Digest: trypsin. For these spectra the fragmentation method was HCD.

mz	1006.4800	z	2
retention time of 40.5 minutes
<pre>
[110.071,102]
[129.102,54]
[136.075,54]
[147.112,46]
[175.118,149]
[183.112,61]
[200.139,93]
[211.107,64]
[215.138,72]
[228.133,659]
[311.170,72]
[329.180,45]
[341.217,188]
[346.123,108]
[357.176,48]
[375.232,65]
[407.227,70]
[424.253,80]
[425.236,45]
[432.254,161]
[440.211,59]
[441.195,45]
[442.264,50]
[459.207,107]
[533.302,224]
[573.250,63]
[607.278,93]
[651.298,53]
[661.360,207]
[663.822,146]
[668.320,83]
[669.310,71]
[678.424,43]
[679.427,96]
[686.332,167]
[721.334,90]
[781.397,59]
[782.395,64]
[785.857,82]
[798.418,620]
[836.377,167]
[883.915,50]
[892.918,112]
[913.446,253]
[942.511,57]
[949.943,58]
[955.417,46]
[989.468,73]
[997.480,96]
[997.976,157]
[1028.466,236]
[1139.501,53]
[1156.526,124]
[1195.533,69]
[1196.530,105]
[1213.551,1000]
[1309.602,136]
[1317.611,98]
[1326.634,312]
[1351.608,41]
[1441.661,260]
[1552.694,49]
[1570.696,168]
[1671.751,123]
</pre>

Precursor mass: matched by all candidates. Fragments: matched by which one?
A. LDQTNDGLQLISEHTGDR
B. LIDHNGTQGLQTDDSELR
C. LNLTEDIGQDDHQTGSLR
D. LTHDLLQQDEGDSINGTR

Choose C, LNLTEDIGQDDHQTGSLR. Ion types: b and y; matched: 3 for A, 2 for B, 26 for C and 3 for D.

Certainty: 99%
Peaks accounted for:
110.071 Imm-H
175.118 y1+
200.139 a2+
211.107 b2-NH3+
215.138 LT internal
228.133 b2+
311.170 NLT-H2O internal
329.180 NLT internal
341.217 b3+
346.123 TED internal
375.232 y3+
424.253 b4-H2O+
425.236 b4-NH3+
432.254 y4+
442.264 b4+
459.207 LTED internal
533.302 y5+
607.278 y11++
661.360 y6+
663.822 y12++
668.320 b6-H2O+
669.310 b6-NH3+
686.332 b6+
721.334 y13++
782.395 b7-NH3+
785.857 y14++
798.418 y7+
836.377 y15++
883.915 y16-H2O++
892.918 y16++
913.446 y8+
949.943 y17++
997.480 precursor-H2O++
997.976 precursor-NH3++
1028.466 y9+
1139.501 y10-NH3+
1156.526 y10+
1195.533 y11-H2O+
1196.530 b11-H2O+
1213.551 y11+
1309.602 y12-NH3+
1326.634 y12+
1351.608 b12+
1441.661 y13+
1552.694 y14-H2O+
1570.696 y14+
1671.751 y15+